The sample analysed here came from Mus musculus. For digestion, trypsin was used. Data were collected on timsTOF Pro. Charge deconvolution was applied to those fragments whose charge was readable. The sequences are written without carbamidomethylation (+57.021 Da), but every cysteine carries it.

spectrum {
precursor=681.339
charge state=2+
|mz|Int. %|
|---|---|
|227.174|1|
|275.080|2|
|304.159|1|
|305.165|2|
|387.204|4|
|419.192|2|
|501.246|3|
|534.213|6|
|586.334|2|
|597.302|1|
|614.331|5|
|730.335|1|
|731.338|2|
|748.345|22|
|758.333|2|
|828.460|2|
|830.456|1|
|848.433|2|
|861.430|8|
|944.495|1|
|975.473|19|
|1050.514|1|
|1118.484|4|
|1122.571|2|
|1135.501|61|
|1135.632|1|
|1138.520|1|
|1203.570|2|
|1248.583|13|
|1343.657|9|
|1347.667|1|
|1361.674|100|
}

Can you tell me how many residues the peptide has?
The peptide is 10 residues long.

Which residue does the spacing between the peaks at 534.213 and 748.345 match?
The two peaks differ by 214.132; this matches lysine (K) with hydroxyisobutyrylation, residue mass 214.132.

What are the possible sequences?
IICNLK[hydroxyisobutyryl]DDER
Probability: 0.90

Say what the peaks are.
304.159,y2
419.192,y3
534.213,y4
748.345,y5
861.430,y6
975.473,y7
1135.501,y8
1248.583,y9
227.174,b2
387.204,b3
501.246,b4
614.331,b5
828.460,b6
730.335,y5-18
1118.484,y8-17
597.302,b5-17
586.334,a5
1361.674,precursor
275.080,CN internal